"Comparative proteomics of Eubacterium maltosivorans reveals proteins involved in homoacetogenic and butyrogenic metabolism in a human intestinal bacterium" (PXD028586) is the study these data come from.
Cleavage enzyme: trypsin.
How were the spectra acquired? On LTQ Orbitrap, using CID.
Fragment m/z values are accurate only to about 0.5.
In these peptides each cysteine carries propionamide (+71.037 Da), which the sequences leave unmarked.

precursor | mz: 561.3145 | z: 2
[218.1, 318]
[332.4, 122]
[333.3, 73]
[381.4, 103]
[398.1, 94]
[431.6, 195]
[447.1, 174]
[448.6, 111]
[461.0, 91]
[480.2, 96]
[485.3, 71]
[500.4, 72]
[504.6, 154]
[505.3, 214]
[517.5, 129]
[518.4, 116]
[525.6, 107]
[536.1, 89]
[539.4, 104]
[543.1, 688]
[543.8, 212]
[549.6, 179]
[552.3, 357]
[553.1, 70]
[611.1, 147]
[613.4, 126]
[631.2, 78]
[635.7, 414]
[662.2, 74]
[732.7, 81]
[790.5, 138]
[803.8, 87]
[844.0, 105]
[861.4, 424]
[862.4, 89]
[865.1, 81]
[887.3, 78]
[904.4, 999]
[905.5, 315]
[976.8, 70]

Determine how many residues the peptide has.
Its length is 10 residues.

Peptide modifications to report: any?
No reportable modification.

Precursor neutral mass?
The calculation (m/z − 1.00728) × 2 returns 1120.614 Da.

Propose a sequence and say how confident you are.
1. LFADTIKDAK | 99%

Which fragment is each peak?
218.1 (y2), 447.1 (b4), 461.0 (y4), 552.3 (prec-H2O²⁺), 790.5 (y7), 861.4 (y8), 862.4 (y8+i), 887.3 (b8-NH3), 904.4 (b8), 905.5 (b8+i)

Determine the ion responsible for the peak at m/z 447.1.
The ion at m/z 447.1 is b4, corresponding to the first 4 residues (LFAD), charge 1+.